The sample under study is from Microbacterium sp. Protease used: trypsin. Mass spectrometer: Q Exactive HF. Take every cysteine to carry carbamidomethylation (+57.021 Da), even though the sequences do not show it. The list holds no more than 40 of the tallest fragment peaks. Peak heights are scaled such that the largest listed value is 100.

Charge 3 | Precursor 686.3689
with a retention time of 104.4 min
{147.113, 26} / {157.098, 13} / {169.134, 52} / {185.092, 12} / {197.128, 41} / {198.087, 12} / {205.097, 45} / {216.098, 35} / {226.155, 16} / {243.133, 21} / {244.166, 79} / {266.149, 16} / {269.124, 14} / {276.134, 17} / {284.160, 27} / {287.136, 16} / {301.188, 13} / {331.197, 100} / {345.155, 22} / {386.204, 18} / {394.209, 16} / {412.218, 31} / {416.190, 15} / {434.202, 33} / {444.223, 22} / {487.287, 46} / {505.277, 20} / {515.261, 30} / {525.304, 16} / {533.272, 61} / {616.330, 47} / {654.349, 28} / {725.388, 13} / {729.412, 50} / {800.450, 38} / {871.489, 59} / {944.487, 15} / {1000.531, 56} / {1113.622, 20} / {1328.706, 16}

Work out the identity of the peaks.
147.11 -> y(1), 244.17 -> y(2), 331.20 -> y(3), 487.29 -> y(5), 616.33 -> y(6), 729.41 -> y(7), 800.45 -> y(8), 871.49 -> y(9), 1000.53 -> y(10), 1113.62 -> y(11), 205.10 -> b(2), 276.13 -> b(3), 434.20 -> b(5), 533.27 -> b(6), 944.49 -> b(10), 226.16 -> y(2)-H2O, 157.10 -> y(3)-H2O^2, 345.16 -> b(4)-H2O, 416.19 -> b(5)-H2O, 515.26 -> b(6)-H2O, 505.28 -> a(6), 169.13 -> int VP-CO, 185.09 -> int SP, 197.13 -> int VP, 198.09 -> int SQ-H2O, 216.10 -> int SQ, 243.13 -> int LE, 266.15 -> int PVS-H2O, 284.16 -> int PVS, 287.14 -> int GASA, 412.22 -> int PVSQ, 525.30 -> int PVSQL, 654.35 -> int PVSQLE

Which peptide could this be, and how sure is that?
FGASAVPVSQLEAALEGVSPK (firm, 99%)

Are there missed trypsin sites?
The peptide contains none.

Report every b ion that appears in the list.
b2, b3, b5, b6 and b10.